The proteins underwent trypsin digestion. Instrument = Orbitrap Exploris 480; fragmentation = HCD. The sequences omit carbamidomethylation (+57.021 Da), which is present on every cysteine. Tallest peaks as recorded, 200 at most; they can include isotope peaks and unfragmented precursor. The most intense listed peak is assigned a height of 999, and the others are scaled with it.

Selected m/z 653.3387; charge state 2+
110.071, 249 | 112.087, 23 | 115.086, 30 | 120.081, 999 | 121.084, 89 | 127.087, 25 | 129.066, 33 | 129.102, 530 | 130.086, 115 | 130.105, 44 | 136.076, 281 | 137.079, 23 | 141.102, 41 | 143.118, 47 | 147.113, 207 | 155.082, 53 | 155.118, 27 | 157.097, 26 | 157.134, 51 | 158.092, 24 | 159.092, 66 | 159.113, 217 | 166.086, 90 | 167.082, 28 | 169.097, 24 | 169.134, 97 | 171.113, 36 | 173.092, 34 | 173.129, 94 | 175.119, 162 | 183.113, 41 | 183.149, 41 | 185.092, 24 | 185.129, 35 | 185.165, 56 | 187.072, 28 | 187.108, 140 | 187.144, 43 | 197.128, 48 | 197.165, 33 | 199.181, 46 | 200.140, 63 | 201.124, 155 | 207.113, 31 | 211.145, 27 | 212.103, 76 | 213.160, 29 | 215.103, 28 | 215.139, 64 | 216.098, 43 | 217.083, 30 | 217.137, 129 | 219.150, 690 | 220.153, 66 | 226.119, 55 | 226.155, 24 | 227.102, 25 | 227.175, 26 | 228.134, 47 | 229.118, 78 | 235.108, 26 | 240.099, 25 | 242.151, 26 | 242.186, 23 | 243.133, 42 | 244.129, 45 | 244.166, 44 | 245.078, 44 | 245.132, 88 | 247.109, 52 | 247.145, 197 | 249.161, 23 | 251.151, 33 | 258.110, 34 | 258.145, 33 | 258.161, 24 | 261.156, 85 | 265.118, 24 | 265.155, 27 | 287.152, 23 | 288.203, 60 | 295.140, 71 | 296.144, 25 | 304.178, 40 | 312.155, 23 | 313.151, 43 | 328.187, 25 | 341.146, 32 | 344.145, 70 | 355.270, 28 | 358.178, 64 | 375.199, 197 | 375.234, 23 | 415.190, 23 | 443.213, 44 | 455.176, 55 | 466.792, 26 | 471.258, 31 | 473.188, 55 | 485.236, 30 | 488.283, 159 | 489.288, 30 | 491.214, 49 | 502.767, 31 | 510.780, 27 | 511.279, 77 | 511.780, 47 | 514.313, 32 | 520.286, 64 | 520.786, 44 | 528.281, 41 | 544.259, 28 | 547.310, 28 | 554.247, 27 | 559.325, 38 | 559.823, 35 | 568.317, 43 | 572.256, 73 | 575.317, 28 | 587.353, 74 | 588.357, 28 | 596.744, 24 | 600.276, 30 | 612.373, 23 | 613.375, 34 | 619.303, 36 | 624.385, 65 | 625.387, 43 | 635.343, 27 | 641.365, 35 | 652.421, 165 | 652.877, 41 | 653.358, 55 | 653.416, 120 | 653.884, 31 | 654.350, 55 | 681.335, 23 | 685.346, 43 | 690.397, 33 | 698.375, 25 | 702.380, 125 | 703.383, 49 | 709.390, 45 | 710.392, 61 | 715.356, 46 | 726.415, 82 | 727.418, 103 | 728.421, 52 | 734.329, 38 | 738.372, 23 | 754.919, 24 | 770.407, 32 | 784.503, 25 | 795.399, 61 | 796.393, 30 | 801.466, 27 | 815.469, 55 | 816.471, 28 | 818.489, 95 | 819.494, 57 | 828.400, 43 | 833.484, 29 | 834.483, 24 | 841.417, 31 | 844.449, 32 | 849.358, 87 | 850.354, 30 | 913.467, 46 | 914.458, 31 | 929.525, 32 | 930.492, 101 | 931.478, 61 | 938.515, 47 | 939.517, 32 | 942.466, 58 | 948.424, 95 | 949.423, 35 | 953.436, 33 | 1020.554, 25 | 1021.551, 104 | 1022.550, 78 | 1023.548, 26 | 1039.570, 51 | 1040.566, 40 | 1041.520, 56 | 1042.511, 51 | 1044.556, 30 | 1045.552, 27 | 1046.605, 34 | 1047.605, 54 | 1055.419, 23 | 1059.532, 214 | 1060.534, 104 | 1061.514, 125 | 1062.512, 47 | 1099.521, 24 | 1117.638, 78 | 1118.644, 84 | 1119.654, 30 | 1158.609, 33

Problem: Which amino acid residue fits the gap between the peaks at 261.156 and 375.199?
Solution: The gap amounts to 114.043; the matching residue is asparagine (N) at residue mass 114.043.

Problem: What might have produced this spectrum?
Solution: FVEDIDVINNK
Estimated confidence: 99%

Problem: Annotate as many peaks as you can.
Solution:
F immonium	120.08
F immonium M+1	121.08
y1-H2O	129.10
y1-NH3	130.09
y1-H2O M+1	130.11
y1	147.11
a2	219.15
a2 M+1	220.15
y2-NH3	244.13
b2	247.15
y2	261.16
internal IDV	328.19
internal VED	344.15
b3-H2O	358.18
y3	375.20
internal DIDV	443.21
y4-NH3	471.26
internal EDID	473.19
y4	488.28
y4 M+1	489.29
b4	491.21
y5	587.35
y5 M+1	588.36
y6-NH3	685.35
y6	702.38
y6 M+1	703.38
y7	815.47
y7 M+1	816.47
b8-H2O	913.47
y8	930.49
b8	931.48
y9-H2O	1041.52
y9	1059.53
y9 M+1	1060.53
y10	1158.61